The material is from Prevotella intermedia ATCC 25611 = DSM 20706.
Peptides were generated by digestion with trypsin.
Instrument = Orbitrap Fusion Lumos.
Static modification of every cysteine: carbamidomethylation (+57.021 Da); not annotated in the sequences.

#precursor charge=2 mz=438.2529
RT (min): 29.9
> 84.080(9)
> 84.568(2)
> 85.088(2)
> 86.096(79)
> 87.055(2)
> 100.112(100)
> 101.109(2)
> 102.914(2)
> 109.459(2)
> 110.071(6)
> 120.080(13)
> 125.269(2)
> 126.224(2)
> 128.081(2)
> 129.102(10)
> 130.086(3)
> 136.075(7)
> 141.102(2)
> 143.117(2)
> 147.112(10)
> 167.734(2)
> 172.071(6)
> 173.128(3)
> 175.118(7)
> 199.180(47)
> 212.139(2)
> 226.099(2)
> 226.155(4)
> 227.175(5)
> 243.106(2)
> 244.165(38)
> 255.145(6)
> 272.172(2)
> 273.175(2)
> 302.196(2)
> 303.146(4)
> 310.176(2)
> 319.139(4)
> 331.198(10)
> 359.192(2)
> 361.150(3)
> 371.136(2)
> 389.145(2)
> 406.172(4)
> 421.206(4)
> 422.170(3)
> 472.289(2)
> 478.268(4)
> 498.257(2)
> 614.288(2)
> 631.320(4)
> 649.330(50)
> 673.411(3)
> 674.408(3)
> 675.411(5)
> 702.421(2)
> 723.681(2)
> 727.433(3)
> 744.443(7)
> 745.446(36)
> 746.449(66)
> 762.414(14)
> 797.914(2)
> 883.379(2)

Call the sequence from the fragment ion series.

Neutral mass 874.491 Da (precursor m/z 438.2529, 2+).

y ladder, starting at 19.018 for water plus a proton, read from the C-terminus:
y1 147.112: +128.094 = K
y2 244.165: +97.053 = P
y3 331.198: +87.033 = S
y4 478.268: +147.070 = F
y6 649.330: +171.062 = perhaps G + N (order unknown)
y7 762.414: +113.084 = L/I
From the final y ion to the full peptide (MH+): 113.08 = L/I

Together the steps give LL[171.062]FSPK, with each open stretch written as its mass. L = Leu or Ile.

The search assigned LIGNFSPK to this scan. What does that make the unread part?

171.062 Da is GN, whose residues add up to 171.064.
Calculated mass 874.491 Da; observed 874.491 Da.

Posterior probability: 99%
Annotation: [(147.112, "y1"), (244.165, "y2"), (331.198, "y3"), (478.268, "y4"), (649.330, "y6"), (762.414, "y7"), (227.175, "b2"), (129.102, "y1-H2O"), (130.086, "y1-NH3"), (226.155, "y2-H2O"), (631.320, "y6-H2O"), (199.180, "a2"), (172.071, "internal GN"), (319.139, "internal GNF"), (406.172, "internal GNFS"), (84.080, "imm. K-NH3"), (86.096, "imm. L/I"), (87.055, "imm. N"), (120.080, "imm. F")]